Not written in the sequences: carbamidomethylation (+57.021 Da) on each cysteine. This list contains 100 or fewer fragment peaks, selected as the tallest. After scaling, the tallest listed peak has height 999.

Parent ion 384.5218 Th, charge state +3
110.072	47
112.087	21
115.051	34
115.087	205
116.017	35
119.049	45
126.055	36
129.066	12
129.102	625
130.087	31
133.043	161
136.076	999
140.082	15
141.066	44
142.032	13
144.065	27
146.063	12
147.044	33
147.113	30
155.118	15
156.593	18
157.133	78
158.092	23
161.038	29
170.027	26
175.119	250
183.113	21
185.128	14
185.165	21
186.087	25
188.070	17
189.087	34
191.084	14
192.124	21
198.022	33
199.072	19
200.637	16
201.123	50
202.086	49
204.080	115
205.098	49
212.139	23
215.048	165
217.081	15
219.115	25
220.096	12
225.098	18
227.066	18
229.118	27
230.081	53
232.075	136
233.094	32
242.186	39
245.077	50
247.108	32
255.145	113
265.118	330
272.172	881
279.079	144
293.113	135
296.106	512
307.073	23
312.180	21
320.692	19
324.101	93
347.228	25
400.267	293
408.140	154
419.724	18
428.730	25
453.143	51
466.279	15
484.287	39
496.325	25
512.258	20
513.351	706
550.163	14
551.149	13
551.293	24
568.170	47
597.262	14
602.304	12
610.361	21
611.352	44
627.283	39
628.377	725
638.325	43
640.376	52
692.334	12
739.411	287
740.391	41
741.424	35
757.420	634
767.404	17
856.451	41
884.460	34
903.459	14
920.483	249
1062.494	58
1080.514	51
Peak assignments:
112.087 imm R-NH3
133.043 imm C(cam)
136.076 imm Y
158.092 y1-NH3
175.119 y1
192.124 y3-NH3++
200.637 y3++
201.123 internal-DL-CO
204.080 a2
217.081 internal-ED-CO
227.066 internal-ED-H2O
229.118 internal-DL
232.075 b2
242.186 internal-LK
245.077 internal-ED
255.145 y2-NH3
265.118 internal-YE-CO
272.172 y2
293.113 internal-YE
296.106 internal-CY-CO
324.101 internal-CY
400.267 y3
408.140 internal-YED
453.143 internal-CYE
496.325 y4-NH3
513.351 y4
568.170 internal-CYED
610.361 y5-H2O
611.352 y5-NH3
628.377 y5
739.411 y6-H2O
740.391 y6-NH3
757.420 y6
903.459 y7-NH3
920.483 y7
1062.494 y8-H2O
1080.514 y8
Rank 1: ACYEDLKPR - 99%
Formula: C49H78N14O16S | Calculated mass: 1150.5441 Da | Intensity explained: 73% | Backbone bonds with an ion: 8 of 8 | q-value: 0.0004

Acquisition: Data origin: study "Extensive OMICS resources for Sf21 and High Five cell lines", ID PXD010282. The study covers Spodoptera frugiperda and Trichoplusia ni. Recorded for this sample: strain: Sf21; material: cells; extract: tryptic peptides, high pH reversed-phase prefractionated; method: MaxQuant Andromeda peak list, HCD FTMS. Digestion protease: trypsin. Where isotope peaks gave a fragment's charge, it was converted to its singly charged m/z.